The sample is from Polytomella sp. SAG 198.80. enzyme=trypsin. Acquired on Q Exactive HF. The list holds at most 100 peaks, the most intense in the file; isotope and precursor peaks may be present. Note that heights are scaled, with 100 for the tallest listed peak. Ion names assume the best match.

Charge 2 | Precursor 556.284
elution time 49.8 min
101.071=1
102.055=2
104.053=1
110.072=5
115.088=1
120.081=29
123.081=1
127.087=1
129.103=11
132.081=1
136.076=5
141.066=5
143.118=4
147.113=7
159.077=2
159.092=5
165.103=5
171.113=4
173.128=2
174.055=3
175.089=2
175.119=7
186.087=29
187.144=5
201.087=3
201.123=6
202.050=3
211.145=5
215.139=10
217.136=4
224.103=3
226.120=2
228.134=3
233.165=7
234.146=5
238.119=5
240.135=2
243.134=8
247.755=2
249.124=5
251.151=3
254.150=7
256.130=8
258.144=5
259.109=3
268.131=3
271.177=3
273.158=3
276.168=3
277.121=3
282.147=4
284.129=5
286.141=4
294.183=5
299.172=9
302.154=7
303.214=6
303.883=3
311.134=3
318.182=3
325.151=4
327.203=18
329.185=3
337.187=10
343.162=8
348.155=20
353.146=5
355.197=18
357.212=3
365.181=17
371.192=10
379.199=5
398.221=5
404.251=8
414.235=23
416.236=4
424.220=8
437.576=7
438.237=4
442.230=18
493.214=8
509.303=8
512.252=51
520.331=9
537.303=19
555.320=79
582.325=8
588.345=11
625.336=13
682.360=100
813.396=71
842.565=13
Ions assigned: 147.11 -> y1, 365.18 -> y2, 512.25 -> y3, 625.34 -> y4, 682.36 -> y5, 813.40 -> y6, 186.09 -> b2, 299.17 -> b3, 129.10 -> y1-H2O, 348.16 -> y2-NH3, 282.15 -> b3-NH3, 271.18 -> a3, 143.12 -> internal-GL-CO, 171.11 -> internal-GL, 228.13 -> internal-NL, 302.15 -> internal-LMG, 318.18 -> internal-GLF, 104.05 -> imm(M), 120.08 -> imm(F), 159.09 -> imm(W)
Potential peptides:
  ANLMGLFW[Dioxidation]K 90%
Modifications: dioxidation on W8; Chemical formula: C52H78N12O13S; Monoisotopic mass: 1110.5532 Da; Order not fixed by the main ion series: A1-N2